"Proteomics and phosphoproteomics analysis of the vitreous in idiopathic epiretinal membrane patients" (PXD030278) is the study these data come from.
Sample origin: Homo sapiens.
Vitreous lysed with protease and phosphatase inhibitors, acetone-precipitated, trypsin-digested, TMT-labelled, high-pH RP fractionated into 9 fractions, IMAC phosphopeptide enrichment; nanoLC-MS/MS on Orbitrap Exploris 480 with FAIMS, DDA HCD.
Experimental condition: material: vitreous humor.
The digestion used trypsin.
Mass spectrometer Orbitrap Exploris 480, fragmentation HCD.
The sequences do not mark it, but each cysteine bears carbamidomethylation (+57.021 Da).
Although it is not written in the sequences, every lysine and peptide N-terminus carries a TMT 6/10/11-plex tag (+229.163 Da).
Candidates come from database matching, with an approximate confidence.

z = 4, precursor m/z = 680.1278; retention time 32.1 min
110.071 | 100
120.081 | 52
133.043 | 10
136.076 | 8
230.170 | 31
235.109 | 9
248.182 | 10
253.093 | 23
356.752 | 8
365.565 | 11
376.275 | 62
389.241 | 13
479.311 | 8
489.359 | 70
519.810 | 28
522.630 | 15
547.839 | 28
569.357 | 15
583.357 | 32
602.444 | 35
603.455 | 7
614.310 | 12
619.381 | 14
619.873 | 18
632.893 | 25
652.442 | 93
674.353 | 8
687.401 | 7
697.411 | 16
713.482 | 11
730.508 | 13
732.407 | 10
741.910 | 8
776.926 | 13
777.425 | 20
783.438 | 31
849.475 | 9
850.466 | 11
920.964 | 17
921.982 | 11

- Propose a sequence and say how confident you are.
  QLKEHAVEGDCDFQLLK
Est. probability: 99%

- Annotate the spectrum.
  376.28  y(1)
489.36  y(2)
602.44  y(3)
730.51  y(4)
479.31  b(4)++
547.84  b(5)++
365.57  b(5)+++
583.36  b(6)++
389.24  b(6)+++
632.89  b(7)++
697.41  b(8)++
783.44  b(10)++
522.63  b(10)+++
920.96  b(12)++
614.31  b(12)+++
713.48  y(4)-NH3
110.07  immonium H
120.08  immonium F
133.04  immonium C(cam)
230.17  intact tag

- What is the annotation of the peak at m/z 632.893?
  At m/z 632.893: b(7)++, corresponding to the first 7 residues (QLKEHAV), charge 2+.

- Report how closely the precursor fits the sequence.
  The m/z calculates to 680.1279, so the error is -0.2 ppm.

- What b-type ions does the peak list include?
  b4, b5, b6, b7, b8, b10 and b12.